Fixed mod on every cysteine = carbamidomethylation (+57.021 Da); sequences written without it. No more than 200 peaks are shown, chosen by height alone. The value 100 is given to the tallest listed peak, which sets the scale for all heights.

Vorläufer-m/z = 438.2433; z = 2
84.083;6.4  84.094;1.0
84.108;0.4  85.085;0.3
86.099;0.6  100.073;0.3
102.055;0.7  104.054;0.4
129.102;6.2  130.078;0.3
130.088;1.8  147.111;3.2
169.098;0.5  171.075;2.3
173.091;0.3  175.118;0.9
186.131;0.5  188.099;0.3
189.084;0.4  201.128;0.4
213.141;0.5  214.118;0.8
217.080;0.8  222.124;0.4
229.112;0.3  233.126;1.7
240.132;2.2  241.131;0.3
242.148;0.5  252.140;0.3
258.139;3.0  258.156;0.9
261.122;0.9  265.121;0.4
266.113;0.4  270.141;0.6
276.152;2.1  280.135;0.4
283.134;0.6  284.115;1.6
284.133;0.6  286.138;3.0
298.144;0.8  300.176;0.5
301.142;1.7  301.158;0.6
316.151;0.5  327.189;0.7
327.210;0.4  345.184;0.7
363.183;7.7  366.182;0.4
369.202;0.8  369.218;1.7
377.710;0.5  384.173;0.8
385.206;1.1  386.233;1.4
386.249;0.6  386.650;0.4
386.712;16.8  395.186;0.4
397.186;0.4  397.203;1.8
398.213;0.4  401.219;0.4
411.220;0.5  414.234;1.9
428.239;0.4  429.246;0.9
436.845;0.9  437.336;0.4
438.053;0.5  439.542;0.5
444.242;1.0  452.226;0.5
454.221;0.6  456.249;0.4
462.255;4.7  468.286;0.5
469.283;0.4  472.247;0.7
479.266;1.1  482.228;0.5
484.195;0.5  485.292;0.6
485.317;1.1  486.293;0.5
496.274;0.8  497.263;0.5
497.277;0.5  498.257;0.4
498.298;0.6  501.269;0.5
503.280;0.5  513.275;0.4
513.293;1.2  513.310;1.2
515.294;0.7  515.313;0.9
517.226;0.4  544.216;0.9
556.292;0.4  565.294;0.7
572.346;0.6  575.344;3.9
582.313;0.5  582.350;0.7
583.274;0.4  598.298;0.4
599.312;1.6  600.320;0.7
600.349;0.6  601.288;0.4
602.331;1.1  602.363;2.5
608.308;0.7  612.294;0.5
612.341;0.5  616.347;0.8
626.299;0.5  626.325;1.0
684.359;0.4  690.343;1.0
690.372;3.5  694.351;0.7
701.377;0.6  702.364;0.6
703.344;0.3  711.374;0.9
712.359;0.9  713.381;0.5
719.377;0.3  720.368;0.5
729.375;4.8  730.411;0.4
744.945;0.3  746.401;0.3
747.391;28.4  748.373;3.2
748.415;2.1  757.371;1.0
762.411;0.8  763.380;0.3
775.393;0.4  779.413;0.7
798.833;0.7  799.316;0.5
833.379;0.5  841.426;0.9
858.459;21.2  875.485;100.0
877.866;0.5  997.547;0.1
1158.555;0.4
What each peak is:
| m/z | ion |
|---|---|
| 147.111 | y1 |
| 276.152 | y2 |
| 363.183 | y3 |
| 462.255 | y4 |
| 575.344 | y5 |
| 690.372 | y6 |
| 747.391 | y7 |
| 414.234 | b4 |
| 513.310 | b5 |
| 729.375 | b7 |
| 129.102 | y1-H2O |
| 130.088 | y1-NH3 |
| 258.139 | y2-H2O |
| 444.242 | y4-H2O |
| 169.098 | b2-NH3 |
| 397.203 | b4-NH3 |
| 496.274 | b5-NH3 |
| 582.313 | b6-H2O |
| 711.374 | b7-H2O |
| 712.359 | b7-NH3 |
| 701.377 | a7 |
| 429.246 | parent-H2O²⁺ |
| 875.485 | parent |
| 286.138 | internal GDI |
| 316.151 | internal VSE |
| 385.206 | internal GDIV |
| 86.099 | imm L/I |
| 102.055 | imm E |
| 497.277 | b5-NH3 iso1 |
What it could be:
1. KGDIVSEK (99%)
Modifications: none; Chemical formula: C37H66N10O14; Monoisotopic mass: 874.4760 Da; Explained intensity: 59%; Bonds covered: 7 of 7; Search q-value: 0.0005; Organism: Helicobacter pylori; Measured neutral mass: 874.472 Da; Residues whose order the peaks leave open: none

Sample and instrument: The proteins were cleaved with trypsin.